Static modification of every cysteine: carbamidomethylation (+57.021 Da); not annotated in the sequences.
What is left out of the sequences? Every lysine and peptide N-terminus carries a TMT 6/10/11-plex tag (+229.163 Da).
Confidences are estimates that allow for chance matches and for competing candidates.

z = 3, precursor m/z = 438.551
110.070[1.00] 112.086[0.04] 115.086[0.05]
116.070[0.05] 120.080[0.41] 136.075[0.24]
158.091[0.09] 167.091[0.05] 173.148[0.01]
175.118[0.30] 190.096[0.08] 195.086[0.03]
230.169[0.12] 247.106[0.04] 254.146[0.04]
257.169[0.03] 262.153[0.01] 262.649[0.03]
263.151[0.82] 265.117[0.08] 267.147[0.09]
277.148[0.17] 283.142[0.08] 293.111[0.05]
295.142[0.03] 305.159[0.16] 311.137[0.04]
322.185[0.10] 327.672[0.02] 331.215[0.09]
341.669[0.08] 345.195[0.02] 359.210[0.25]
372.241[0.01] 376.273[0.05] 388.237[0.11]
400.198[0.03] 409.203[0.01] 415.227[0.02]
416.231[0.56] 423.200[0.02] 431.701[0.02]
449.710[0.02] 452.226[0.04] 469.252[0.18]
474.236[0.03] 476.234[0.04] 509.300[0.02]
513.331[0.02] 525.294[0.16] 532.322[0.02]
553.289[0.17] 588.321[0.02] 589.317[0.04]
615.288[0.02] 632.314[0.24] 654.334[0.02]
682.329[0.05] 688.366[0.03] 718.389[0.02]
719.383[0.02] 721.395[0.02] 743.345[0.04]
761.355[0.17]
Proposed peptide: EGHEYFFR, probability 99%
Modified residues: only the fixed ones
Molecular formula: C59[13C]4H85N14[15N]O16
Calculated monoisotopic mass: 1312.6403 Da
Matched intensity: 76%
Bonds covered: 7 of 7
Residues whose order the peaks leave open: none
Labelled peaks: 110.070 [imm H], 416.231 [b2], 120.080 [imm F], 175.118 [y1], 359.210 [b1], 632.314 [y4], 136.075 [imm Y], 469.252 [y3], 277.148 [b3(2+)], 761.355 [y5], 553.289 [b3], 525.294 [a3], 305.159 [y2-NH3], 230.169 [whole tag], 388.237 [a2], 322.185 [y2], 158.091 [y1-NH3], 267.147 [int(FF-CO)], 331.215 [a1], 283.142 [int(YF-CO)], 341.669 [b4(2+)], 265.117 [int(EY-CO)], 167.091 [int(GH-CO)], 682.329 [b4], 293.111 [int(EY)], 743.345 [y5-H2O], 452.226 [y3-NH3], 311.137 [int(YF)], 112.086 [imm R-NH3], 295.142 [int(FF)], 195.086 [int(GH)], 423.200 [b5(2+)], 654.334 [a4], 449.710 [y6(2+)], 615.288 [y4-NH3]

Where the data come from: Digestion protease: trypsin. The method of fragmentation was HCD.